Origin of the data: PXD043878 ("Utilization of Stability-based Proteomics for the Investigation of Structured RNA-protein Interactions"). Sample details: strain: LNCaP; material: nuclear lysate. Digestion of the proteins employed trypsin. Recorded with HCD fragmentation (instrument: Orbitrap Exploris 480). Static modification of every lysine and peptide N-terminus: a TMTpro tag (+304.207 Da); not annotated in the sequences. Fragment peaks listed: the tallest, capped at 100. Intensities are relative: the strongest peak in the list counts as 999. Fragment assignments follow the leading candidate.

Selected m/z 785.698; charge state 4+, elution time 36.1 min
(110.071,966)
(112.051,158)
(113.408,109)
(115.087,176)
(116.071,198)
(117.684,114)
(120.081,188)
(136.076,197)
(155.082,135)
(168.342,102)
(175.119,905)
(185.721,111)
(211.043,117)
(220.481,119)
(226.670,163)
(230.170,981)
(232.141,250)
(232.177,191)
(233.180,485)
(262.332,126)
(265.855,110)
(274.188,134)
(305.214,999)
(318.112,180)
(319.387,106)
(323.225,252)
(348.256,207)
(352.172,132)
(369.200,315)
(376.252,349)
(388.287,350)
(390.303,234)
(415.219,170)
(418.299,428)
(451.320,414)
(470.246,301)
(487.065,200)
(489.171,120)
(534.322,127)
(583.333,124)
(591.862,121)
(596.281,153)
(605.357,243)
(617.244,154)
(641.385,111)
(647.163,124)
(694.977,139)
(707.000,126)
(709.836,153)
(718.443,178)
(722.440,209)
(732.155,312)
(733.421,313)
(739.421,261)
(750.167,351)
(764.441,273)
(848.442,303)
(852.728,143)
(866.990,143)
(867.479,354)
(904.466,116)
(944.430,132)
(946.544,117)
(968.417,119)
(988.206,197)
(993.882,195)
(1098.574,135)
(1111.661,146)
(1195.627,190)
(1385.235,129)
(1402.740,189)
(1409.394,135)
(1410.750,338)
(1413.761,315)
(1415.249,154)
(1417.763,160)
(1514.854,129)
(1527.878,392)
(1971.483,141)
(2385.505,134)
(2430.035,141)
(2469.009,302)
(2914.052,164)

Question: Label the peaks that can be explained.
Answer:
m/z 175.119: y1+
m/z 232.141: y2+
m/z 369.200: y3+
m/z 470.246: y4+
m/z 583.333: y5+
m/z 739.421: y7+
m/z 867.479: y8+
m/z 1527.878: y11+
m/z 764.441: y11++
m/z 418.299: b1+
m/z 733.421: b5+
m/z 848.442: b6+
m/z 352.172: y3-NH3+
m/z 641.385: y9-H2O++
m/z 390.303: a1+
m/z 110.071: imm(H)
m/z 120.081: imm(F)
m/z 305.214: intact tag

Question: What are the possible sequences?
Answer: ISGGNDKQGFPMKQGVLTHGR
P(correct): 0.99
Competing matches: none found